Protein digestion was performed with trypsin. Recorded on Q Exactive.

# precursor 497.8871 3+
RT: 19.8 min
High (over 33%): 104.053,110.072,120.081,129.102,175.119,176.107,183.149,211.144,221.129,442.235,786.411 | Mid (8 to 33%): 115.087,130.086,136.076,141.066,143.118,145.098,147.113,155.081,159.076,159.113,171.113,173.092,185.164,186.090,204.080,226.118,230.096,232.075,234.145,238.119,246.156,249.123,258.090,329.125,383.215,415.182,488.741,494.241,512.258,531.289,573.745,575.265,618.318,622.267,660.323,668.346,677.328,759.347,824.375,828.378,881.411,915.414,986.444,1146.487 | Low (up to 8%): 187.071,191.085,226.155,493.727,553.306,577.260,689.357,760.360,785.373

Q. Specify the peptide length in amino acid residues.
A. 13 residues in total.

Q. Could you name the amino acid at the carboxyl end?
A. The residue is arginine (R).

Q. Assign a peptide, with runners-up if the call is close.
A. FTPC[+57.0215]ASC[+57.0215]GVEHAR
Confidence in the match: secure, 99%

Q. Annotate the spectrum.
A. y1 at 175.119 | y2 at 246.156 | y3 at 383.215 | y4 at 512.258 | y6 at 668.346 | y7 at 828.378 | y8 at 915.414 | y9 at 986.444 | y9^2 at 493.727 | y10 at 1146.487 | y10^2 at 573.745 | y11^2 at 622.267 | y11^3 at 415.182 | b2 at 249.123 | a2 at 221.129 | Imm-H at 110.072 | Imm-F at 120.081